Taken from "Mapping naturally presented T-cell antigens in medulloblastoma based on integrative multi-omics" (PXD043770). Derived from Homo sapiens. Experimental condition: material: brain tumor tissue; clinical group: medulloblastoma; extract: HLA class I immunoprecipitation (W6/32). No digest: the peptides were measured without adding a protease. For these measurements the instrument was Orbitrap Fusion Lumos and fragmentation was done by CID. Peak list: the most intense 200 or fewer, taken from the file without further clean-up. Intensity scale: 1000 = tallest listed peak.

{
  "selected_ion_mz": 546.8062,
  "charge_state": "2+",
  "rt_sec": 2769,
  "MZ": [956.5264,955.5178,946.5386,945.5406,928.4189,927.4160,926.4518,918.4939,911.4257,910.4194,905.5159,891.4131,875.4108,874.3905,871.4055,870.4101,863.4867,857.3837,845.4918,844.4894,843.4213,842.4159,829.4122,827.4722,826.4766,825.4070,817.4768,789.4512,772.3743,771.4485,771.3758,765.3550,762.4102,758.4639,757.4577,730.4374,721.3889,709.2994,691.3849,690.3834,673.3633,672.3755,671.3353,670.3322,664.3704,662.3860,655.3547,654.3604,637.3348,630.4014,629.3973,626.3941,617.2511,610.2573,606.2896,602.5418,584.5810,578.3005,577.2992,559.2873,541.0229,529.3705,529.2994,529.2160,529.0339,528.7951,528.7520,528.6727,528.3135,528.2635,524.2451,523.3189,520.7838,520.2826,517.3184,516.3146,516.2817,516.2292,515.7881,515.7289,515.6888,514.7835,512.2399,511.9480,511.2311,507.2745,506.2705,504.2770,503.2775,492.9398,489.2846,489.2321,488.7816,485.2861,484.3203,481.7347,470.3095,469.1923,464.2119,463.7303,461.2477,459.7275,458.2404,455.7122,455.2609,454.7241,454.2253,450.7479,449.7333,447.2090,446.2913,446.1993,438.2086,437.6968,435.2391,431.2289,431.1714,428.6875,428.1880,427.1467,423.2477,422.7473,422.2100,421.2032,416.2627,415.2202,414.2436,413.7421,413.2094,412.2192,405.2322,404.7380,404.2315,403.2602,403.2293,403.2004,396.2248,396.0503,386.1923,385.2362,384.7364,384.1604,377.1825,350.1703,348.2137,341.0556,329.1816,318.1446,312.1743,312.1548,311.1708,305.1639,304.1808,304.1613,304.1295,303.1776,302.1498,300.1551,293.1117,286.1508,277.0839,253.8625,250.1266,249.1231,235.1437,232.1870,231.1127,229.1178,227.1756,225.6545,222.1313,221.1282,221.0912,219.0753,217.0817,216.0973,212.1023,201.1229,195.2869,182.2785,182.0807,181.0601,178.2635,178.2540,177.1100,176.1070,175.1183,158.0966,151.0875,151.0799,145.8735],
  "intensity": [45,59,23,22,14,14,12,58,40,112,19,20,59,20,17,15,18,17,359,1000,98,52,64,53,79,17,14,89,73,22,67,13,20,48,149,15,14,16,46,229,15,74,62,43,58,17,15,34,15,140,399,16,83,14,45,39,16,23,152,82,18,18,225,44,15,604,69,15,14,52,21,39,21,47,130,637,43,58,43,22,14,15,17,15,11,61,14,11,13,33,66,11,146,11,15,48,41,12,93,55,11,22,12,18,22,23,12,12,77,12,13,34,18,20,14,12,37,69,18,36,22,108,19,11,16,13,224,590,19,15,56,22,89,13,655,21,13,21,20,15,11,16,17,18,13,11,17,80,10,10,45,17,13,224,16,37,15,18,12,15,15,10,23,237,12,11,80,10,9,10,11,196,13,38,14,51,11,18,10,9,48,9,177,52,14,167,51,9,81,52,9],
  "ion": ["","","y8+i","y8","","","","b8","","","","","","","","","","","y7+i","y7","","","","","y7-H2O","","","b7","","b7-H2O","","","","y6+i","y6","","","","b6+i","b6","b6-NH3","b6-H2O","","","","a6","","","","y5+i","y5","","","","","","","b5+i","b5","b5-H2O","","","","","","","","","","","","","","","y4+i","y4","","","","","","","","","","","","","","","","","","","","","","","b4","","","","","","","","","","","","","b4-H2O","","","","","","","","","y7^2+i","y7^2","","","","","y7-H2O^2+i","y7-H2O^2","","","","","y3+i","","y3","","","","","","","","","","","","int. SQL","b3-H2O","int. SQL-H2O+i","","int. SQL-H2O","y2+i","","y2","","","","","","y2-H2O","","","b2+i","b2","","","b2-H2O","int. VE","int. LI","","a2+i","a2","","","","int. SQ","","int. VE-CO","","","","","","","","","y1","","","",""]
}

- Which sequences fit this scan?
  1. FTSQLIVER (99%)

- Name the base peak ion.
  m/z 844.4894 = y7; the last 7 residues (SQLIVER), charge 1+.

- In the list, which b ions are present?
  b2, b4, b5, b6, b7 and b8.

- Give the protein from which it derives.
  Synaptobrevin homolog YKT6 (YKT6, O15498), residues 42 to 50.

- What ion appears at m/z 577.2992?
  m/z 577.2992 represents b5, namely the first 5 residues (FTSQL), charge 1+.